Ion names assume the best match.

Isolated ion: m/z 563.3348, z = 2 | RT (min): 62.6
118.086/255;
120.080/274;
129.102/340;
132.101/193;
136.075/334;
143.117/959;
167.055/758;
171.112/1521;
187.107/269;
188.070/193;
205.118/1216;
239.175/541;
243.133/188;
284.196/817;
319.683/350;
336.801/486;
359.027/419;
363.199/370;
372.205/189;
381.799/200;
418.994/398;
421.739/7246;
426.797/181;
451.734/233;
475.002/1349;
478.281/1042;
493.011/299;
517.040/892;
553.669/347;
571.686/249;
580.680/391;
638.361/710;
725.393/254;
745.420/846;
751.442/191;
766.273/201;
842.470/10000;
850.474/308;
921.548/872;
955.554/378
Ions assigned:
y1 118.09
a2 143.12
b2 171.11
y2-H2O 187.11
y2 205.12
b3 284.20
y8^2 421.74
y9^2 478.28
internal PGDRLV 638.36
y7 745.42
y8 842.47
b9 921.55
y9 955.55
Leading candidate: GLLPGDRLVSV (confidence 0.99)
Modified residues: none | Bond coverage: 5 of 10 | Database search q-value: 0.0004 | Protein: InaD-like protein (PATJ, Q8NI35) | Protein positions: 730-740 | Order not fixed by the main ion series: G1-L2, G5-V9

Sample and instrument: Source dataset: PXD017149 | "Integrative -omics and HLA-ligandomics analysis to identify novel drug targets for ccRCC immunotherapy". The material is from Homo sapiens. Conditions of this sample: material: tumor tissue; clinical group: clear cell renal cell carcinoma; extract: HLA class I peptides (W6/32 immunoprecipitation). Peptides analyzed as is, no protease digest. Which instrument and fragmentation? LTQ Orbitrap and HCD.